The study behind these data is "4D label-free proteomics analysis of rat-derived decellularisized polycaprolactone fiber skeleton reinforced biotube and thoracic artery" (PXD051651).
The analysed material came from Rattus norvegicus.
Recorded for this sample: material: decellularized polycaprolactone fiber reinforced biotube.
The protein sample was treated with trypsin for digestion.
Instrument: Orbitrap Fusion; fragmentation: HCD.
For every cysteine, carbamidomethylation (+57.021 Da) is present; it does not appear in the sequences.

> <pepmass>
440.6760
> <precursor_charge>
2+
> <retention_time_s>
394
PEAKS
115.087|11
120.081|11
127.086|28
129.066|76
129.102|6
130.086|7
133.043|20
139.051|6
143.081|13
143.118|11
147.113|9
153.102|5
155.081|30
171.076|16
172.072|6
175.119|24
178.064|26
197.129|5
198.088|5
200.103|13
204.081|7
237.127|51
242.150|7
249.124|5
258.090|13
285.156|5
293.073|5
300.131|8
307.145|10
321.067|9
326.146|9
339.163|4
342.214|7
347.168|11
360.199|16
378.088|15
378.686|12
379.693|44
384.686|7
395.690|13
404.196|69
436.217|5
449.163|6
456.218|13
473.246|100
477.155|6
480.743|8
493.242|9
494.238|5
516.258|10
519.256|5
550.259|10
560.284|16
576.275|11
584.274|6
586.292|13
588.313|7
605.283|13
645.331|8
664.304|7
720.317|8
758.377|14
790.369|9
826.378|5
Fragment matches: 147.113 is y1 +K; 307.145 is y2 +C; 404.196 is y3 +P; 560.284 is y5 +GV; 720.317 is y6 +C; 321.067 is b2 +CC; 378.088 is b3 +G; 477.155 is b4 +V; 129.102 is y1-H2O; 130.086 is y1-NH3; 133.043 is a1; 293.073 is a2; 449.163 is a4
Putative peptide: CCGVPCK
Confidence in the match: 0.99
Not ruled out: none close
Modified residues: only the fixed ones; Molecular formula: C33H57N11O11S3; Calculated monoisotopic mass: 879.3401 Da; Bonds covered: 6 of 6; Cleavage: one end was not made by the enzyme